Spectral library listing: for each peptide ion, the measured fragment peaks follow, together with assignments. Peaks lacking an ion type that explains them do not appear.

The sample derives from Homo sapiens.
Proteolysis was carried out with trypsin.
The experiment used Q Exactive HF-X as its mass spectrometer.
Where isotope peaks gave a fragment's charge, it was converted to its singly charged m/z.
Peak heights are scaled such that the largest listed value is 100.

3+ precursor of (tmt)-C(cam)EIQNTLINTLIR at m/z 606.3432
	101.0709=20 [Imm-Q]
	102.0548=8 [Imm-E]
	175.1189=39 [y1+]
	198.0872=13 [internal NT-H2O]
	216.0978=15 [internal NT]
	230.1700=63 [intact tag]
	271.1762=8 [y2-NH3+]
	311.1710=7 [internal NTL-H2O]
	329.1816=14 [internal NTL]
	390.2002=21 [b1+]
	401.2869=7 [y3+]
	491.2487=15 [a2+]
	502.3350=11 [y4+]
	519.2432=100 [b2+]
	599.3508=8 [y5-NH3+]
	604.3324=29 [a3+]
	616.3776=53 [y5+]
	632.3272=69 [b3+]
	729.4615=81 [y6+]
	760.3856=49 [b4+]
	842.5453=34 [y7+]
	874.4276=21 [b5+]
	943.5937=11 [y8+]
	957.4637=23 [b6-H2O+]
	1057.6353=10 [y9+]
Est. probability: 99%

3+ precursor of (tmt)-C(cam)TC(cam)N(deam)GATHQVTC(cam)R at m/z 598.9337
	110.0712=100 [Imm-H]
	112.0868=4 [Imm-R-NH3]
	133.0430=9 [Imm-C(cam)]
	158.0924=6 [y1-NH3+]
	175.1190=24 [y1+]
	211.1190=6 [internal TH-CO]
	230.1703=14 [intact tag]
	239.1138=9 [internal TH]
	262.0858=7 [internal TC(cam)]
	266.1249=11 [internal HQ]
	318.1226=12 [y2-NH3+]
	335.1495=7 [y2+]
	362.2057=6 [a1+]
	367.1728=5 [internal THQ]
	390.2007=16 [b1+]
	419.1704=8 [y3-NH3+]
	436.1969=27 [y3+]
	463.2527=5 [a2+]
	491.2482=18 [b2+]
	535.2653=53 [y4+]
	623.2845=7 [a3+]
	645.3137=9 [y5-H2O+]
	646.2957=19 [y5-NH3+]
	651.2788=20 [b3+]
	663.3238=78 [y5+]
	766.3051=45 [b4+]
	795.3334=6 [a5+]
	800.3829=57 [y6+]
	823.3268=34 [b5+]
	866.3692=17 [a6+]
	894.3638=27 [b6+]
	901.4308=14 [y7+]
	967.4196=4 [a7+]
	977.3981=20 [b7-H2O+]
	995.4125=8 [b7+]
	1029.4891=19 [y9+]
	1104.4760=7 [a8+]
	1132.4728=6 [b8+]
	1144.5164=8 [y10+]
Est. probability: 99%

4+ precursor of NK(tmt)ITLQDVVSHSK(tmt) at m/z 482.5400
	101.0713=7 [Imm-Q]
	110.0716=45 [Imm-H]
	230.1709=69 [intact tag]
	343.1623=10 [internal QDV]
	357.1783=12 [internal LQD]
	376.2768=42 [y1+]
	444.3156=11 [a2+]
	463.3097=44 [y2+]
	472.3099=100 [b2+]
	582.3589=7 [y3-H2O+]
	585.3945=10 [b3+]
	600.3691=32 [y3+]
	669.3908=7 [y4-H2O+]
	687.4015=46 [y4+]
	786.4705=26 [y5+]
	885.5402=9 [y6+]
	1000.5665=12 [y7+]
	1111.5988=10 [y8-NH3+]
	1241.7076=6 [y9+]
Est. probability: 99%

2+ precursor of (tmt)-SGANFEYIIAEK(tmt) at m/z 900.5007
	120.0808=4 [Imm-F]
	136.0758=8 [Imm-Y]
	230.1704=100 [intact tag]
	289.2074=5 [a1+]
	317.2024=13 [b1+]
	374.2237=11 [b2+]
	376.2759=49 [y1+]
	417.2658=10 [a3+]
	445.2613=14 [b3+]
	487.3070=3 [y2-H2O+]
	505.3184=20 [y2+]
	531.3090=3 [a4+]
	559.3043=23 [b4+]
	576.3560=38 [y3+]
	678.3771=11 [y9++]
	689.4404=26 [y4+]
	706.3729=16 [b5+]
	802.5240=15 [y5+]
	807.4221=7 [a6+]
	835.4155=45 [b6+]
	891.4987=7 [parent-H2O++]
	891.9915=9 [parent-NH3++]
	965.5874=18 [y6+]
	970.4843=9 [a7+]
	998.4792=51 [b7+]
	1083.5641=5 [a8+]
	1093.5490=3 [b8-H2O+]
	1094.6310=10 [y7+]
	1111.5626=38 [b8+]
	1224.6462=20 [b9+]
	1241.6946=4 [y8+]
	1295.6835=9 [b10+]
	1355.7349=4 [y9+]
	1424.7216=7 [b11+]
	1483.7926=4 [y11+]
Est. probability: 99%

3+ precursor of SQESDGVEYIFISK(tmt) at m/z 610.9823
	101.0708=4 [Imm-Q]
	102.0549=8 [Imm-E]
	120.0807=60 [Imm-F]
	136.0757=59 [Imm-Y]
	157.0972=3 [internal GV]
	198.0874=2 [b2-H2O+]
	199.0712=4 [b2-NH3+]
	201.1233=3 [internal IS]
	216.0978=16 [b2+]
	229.1184=2 [internal VE]
	230.1701=43 [intact tag]
	233.1649=14 [internal IF-CO]
	260.0875=4 [internal SDG]
	261.1598=4 [internal IF]
	265.1181=3 [internal EY-CO]
	286.1400=3 [internal GVE]
	293.1134=3 [internal EY]
	327.1295=2 [b3-H2O+]
	328.1139=3 [b3-NH3+]
	345.1404=8 [b3+]
	376.2756=52 [y1+]
	463.3078=100 [y2+]
	547.1993=2 [b5+]
	576.3923=38 [y3+]
	586.2097=2 [b6-H2O+]
	604.2201=3 [b6+]
	685.2773=3 [b7-H2O+]
	703.2896=4 [b7+]
	706.4385=2 [y4-NH3+]
	723.4608=37 [y4+]
	814.3191=3 [b8-H2O+]
	832.3314=7 [b8+]
Est. probability: 99%

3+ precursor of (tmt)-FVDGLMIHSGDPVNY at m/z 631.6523
	104.0527=15 [Imm-M]
	110.0712=93 [Imm-H]
	120.0807=15 [Imm-F]
	136.0756=49 [Imm-Y]
	169.1334=13 [internal PV-CO]
	182.0811=37 [y1+]
	197.1283=5 [internal PV]
	225.0980=10 [internal HS]
	230.1699=36 [intact tag]
	251.1501=7 [internal IH]
	279.0975=31 [y2-NH3+]
	296.1239=18 [y2+]
	311.1711=5 [internal PVN]
	377.2383=14 [b1+]
	397.1463=50 [internal HSGD]
	476.3067=8 [b2+]
	591.3337=26 [b3+]
	648.3550=24 [b4+]
	733.4449=16 [a5+]
	761.4388=58 [b5+]
	864.4849=8 [a6+]
	892.4795=97 [b6+]
	977.5719=5 [a7+]
	1005.5637=65 [b7+]
	1114.6276=5 [a8+]
	1142.6219=24 [b8+]
	1229.6533=13 [b9+]
	1268.6648=8 [b10-H2O+]
	1286.6732=5 [b10+]
	1383.6921=24 [b11-H2O+]
	1401.7026=100 [b11+]
	1498.7523=8 [b12+]
Est. probability: 99%